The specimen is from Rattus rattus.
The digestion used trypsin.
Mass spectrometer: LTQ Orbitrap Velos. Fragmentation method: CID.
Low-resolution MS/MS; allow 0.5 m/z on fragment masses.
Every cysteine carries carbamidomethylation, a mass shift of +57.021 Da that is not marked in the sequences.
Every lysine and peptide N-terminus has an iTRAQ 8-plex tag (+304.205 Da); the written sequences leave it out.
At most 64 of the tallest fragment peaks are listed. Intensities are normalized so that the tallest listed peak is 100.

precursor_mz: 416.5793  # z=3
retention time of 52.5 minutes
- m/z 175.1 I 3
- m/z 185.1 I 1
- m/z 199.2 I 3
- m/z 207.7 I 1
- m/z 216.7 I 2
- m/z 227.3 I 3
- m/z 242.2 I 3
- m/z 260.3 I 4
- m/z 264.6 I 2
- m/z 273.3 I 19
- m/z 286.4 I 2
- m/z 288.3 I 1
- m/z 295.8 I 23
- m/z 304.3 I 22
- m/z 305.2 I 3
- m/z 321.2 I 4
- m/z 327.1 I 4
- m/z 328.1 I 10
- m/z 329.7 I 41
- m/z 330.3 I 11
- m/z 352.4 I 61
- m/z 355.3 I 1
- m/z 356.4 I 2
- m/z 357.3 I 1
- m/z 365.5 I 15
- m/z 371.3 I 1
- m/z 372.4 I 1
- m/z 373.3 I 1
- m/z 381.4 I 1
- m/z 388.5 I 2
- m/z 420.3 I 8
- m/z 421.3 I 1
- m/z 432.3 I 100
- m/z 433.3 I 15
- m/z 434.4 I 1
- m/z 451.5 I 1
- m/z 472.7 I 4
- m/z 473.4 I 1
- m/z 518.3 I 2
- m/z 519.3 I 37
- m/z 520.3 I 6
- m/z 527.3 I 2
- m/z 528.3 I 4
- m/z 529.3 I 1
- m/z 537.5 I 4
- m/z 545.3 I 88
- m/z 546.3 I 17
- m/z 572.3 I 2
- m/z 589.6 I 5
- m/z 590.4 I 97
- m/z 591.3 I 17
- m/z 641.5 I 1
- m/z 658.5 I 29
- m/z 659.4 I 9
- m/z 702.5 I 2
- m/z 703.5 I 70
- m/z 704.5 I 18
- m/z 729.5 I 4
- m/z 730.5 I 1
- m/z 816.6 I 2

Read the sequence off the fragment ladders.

Precursor m/z 416.5793, charge 3+, neutral mass 1246.716 Da.

y series, read from the C-terminus, beginning at water plus a proton (19.018):
y1 175.1: +156.1 = R
y2 304.3: +129.2 = E
y3 432.3: +128.0 = Q
y4 545.3: +113.0 = L/I
y5 658.5: +113.2 = L/I
y6 729.5: +71.0 = A
Remaining mass between the last y ion and MH+: 518.2 = a gap that may be D + V, or L/I + T, after taking off the terminal +304.21 (this step gives no order)

b ladder (N-terminus first), start = proton (1.007):
b1 420.3: +419.3 = D with the terminal +304.21
b2 519.3: +99.0 = V
b3 590.4: +71.1 = A
b4 703.5: +113.1 = L/I

DVALLQER, calculated mass 1246.719 Da, is the peptide that was matched. Note that the steps do not separate L from I.

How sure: firm
Explained peaks:
m/z 175.1: y1
m/z 304.3: y2
m/z 432.3: y3
m/z 216.7: y3++
m/z 545.3: y4
m/z 273.3: y4++
m/z 658.5: y5
m/z 329.7: y5++
m/z 729.5: y6
m/z 365.5: y6++
m/z 420.3: b1
m/z 519.3: b2
m/z 590.4: b3
m/z 295.8: b3++
m/z 703.5: b4
m/z 352.4: b4++
m/z 537.5: b7++
m/z 421.3: b1 isotope
m/z 433.3: y3 isotope
m/z 520.3: b2 isotope
m/z 546.3: y4 isotope
m/z 591.3: b3 isotope
m/z 659.4: y5 isotope
m/z 704.5: b4 isotope
m/z 730.5: y6 isotope